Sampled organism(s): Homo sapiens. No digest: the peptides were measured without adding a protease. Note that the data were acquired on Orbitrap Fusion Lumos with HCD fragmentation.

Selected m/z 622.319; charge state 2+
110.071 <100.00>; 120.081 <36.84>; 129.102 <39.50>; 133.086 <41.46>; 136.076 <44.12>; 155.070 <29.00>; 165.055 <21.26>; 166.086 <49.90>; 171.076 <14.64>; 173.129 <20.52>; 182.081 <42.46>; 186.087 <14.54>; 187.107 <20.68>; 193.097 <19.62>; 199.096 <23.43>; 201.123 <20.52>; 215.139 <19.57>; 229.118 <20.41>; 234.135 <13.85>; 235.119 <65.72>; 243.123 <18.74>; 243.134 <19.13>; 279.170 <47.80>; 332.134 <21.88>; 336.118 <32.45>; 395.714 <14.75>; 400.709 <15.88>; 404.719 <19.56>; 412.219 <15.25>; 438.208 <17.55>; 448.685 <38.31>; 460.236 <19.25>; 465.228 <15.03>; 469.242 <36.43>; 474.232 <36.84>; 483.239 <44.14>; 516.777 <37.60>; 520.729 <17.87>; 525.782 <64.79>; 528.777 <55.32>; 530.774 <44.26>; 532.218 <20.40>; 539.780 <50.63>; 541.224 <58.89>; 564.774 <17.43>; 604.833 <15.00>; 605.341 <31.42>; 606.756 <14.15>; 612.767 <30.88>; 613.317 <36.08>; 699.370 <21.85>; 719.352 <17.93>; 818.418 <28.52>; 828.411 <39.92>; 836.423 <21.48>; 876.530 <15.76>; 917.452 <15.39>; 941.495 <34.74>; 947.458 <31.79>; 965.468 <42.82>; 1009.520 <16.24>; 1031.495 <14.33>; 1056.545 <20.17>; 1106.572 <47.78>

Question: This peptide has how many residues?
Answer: Its length is 11 residues.

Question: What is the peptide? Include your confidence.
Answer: HPDAKSTVELF
ID confidence: 99%

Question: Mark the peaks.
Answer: 110.071 -> imm H, 120.081 -> imm F, 166.086 -> y1, 235.119 -> b2, 279.170 -> y2, 332.134 -> b3-18, 412.219 -> int(PDAK), 474.232 -> b9-18^2, 483.239 -> b9^2, 530.774 -> b10-18^2, 539.780 -> b10^2, 613.317 -> prec-18^2, 719.352 -> b7-18, 818.418 -> b8-18, 836.423 -> b8, 947.458 -> b9-18, 965.468 -> b9, 1009.520 -> y9, 1106.572 -> y10

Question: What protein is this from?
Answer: Serum paraoxonase/arylesterase 1 (PON1, P27169), residues 134 to 144.

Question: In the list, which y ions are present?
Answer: y1, y2, y9 and y10.

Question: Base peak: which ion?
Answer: The m/z 110.071 peak is imm H, meaning the immonium ion of histidine.